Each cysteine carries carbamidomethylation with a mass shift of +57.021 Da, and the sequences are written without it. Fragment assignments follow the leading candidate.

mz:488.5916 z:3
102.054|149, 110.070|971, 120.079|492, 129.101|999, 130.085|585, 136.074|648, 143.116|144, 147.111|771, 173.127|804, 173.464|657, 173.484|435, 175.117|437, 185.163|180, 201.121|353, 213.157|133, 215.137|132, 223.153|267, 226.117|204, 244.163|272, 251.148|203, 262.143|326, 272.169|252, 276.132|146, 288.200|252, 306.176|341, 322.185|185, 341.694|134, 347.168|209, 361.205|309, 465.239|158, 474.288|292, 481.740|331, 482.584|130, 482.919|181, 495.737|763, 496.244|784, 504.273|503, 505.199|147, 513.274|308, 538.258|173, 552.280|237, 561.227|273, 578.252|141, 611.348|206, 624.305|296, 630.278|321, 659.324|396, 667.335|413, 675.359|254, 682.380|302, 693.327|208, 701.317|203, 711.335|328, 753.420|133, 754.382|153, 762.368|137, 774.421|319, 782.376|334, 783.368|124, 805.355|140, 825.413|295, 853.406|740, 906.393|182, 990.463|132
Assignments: 147.111: y1 +K | 361.205: y3 +VD | 474.288: y4 +I | 611.348: y5 +H | 306.176: y5^2 | 682.380: y6 +A | 341.694: y6^2 | 753.420: y7 +A | 496.244: b4 | 624.305: b5 +Q | 711.335: b6 +S | 782.376: b7 +A | 853.406: b8 +A | 990.463: b9 +H | 495.737: b9^2 | 552.280: b10^2 +I | 659.324: b12^2 +VD | 129.101: y1-18 | 130.085: y1-17 | 693.327: b6-18 | 347.168: b6-18^2 | 754.382: a7 | 825.413: a8 | 482.584: p-18^3 | 185.163: internal IV-28 | 213.157: internal IV | 223.153: internal HI-28 | 251.148: internal HI | 322.185: internal AHI | 465.239: internal HIVD | 513.274: internal RVEQ | 102.054: imm(E) | 110.070: imm(H) | 482.919: p-18^3+i
First choice: [-17.0265]-QRVEQSAAHIVDK (0.99)
PTMs: cyclisation to pyroglutamate on the N-terminus | Monoisotopic mass: 1462.7528 Da | Explained intensity: 56% | Backbone bonds with an ion: 8 of 12 | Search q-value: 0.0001 | From protein: Upstream stimulatory factor 1 (H4Q32_002967, A0ABQ8MPD3) | Position in protein: 164-176 | Species: Labeo rohita | Precursor neutral mass: 1462.753 Da | Residues the ladder does not order: Q1-E4, V11-D12

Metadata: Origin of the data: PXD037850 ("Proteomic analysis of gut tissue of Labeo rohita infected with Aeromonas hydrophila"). The material is from Labeo rohita. Sample details: material: intestine tissue; treatment: vehicle (PBS injection); time: 48 hours post infection. Digestion enzyme: trypsin. The spectra come from Orbitrap Fusion, and fragmentation was by HCD.